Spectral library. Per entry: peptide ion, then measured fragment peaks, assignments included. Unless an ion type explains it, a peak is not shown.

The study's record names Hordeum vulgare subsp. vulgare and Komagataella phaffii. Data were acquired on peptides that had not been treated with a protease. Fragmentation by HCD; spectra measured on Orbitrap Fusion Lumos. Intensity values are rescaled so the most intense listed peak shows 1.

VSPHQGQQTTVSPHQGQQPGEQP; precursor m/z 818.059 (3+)
101.071 = 0.155 imm. Q
116.070 = 0.711 y(1)
155.081 = 0.239 internal-PG
226.118 = 0.492 y(2)-H2O
227.102 = 0.619 y(2)-NH3
235.119 = 0.326 internal-PH
284.124 = 0.519 internal-PGE
363.179 = 0.240 internal-PHQ
412.183 = 0.936 y(4)-H2O
421.220 = 0.141 b(4)
527.247 = 0.393 y(5)
548.260 = 0.184 internal-PHQGQ
549.278 = 0.248 b(5)
676.319 = 0.375 internal-PHQGQQ
734.358 = 0.238 b(7)
806.892 = 0.221 b(15)^2
862.413 = 0.329 b(8)
899.439 = 0.328 b(17)^2
954.956 = 0.218 b(18)-NH3^2
963.467 = 1.000 b(9)
1046.492 = 0.254 b(10)-H2O
1064.515 = 0.389 b(10)
1105.025 = 0.192 b(21)^2
1145.568 = 0.142 b(11)-H2O
1163.585 = 0.253 b(11)
1232.596 = 0.141 b(12)-H2O
1250.612 = 0.247 b(12)
ID confidence: 99%

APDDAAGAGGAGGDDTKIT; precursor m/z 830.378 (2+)
141.102 = 0.327 a(2)
169.097 = 0.435 b(2)
186.088 = 0.290 internal-GAG
328.115 = 1.000 internal-PDD
399.152 = 0.989 b(4)
442.194 = 0.481 a(5)
462.291 = 0.241 y(4)
470.190 = 0.516 b(5)
598.247 = 0.317 b(7)
669.291 = 0.293 b(8)
770.845 = 0.308 b(18)^2
783.338 = 0.295 b(10)
836.364 = 0.269 b(11)-H2O
991.472 = 0.548 y(11)
1119.543 = 0.737 y(13)
1190.565 = 0.490 y(14)
1198.459 = 0.232 b(15)
ID confidence: 99%

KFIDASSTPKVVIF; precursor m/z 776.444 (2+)
120.081 = 0.172 imm. F
226.155 = 0.797 internal-PK
276.171 = 0.300 b(2)
279.171 = 0.222 y(2)
389.254 = 0.380 b(3)
424.293 = 0.264 internal-PKVV
486.275 = 0.230 b(4)-H2O
504.282 = 0.380 b(4)
537.381 = 0.339 internal-PKVVI
575.321 = 0.265 b(5)
578.824 = 0.436 b(11)-H2O^2
587.829 = 1.000 b(11)^2
637.365 = 0.328 b(12)^2
693.913 = 0.182 b(13)^2
832.427 = 0.316 b(8)-H2O
850.433 = 0.829 b(8)
1075.581 = 0.308 b(10)
1145.620 = 0.158 y(11)-H2O
1163.632 = 0.318 y(11)
1273.719 = 0.208 b(12)
1276.722 = 0.189 y(12)
ID confidence: 99%

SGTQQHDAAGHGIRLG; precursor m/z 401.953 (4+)
101.071 = 0.089 imm. Q
110.071 = 0.709 imm. H
117.066 = 0.161 a(2)
141.066 = 0.121 internal-GT-H2O
145.061 = 0.134 b(2)
159.076 = 0.089 internal-GT
230.114 = 0.085 internal-TQ
253.094 = 0.074 internal-HD
326.699 = 0.355 y(6)^2
345.225 = 0.068 y(3)
355.209 = 0.181 y(7)^2
390.729 = 0.124 y(8)^2
426.247 = 0.321 y(9)^2
458.310 = 0.089 y(4)
483.761 = 0.245 y(10)^2
515.332 = 1.000 y(5)
543.282 = 0.106 y(11)-H2O^2
552.290 = 0.235 y(11)^2
607.315 = 0.093 y(12)-H2O^2
607.810 = 0.117 y(12)-NH3^2
652.392 = 0.139 y(6)
709.412 = 0.232 y(7)
780.451 = 0.181 y(8)
851.486 = 0.192 y(9)
966.513 = 0.230 y(10)
ID confidence: 99%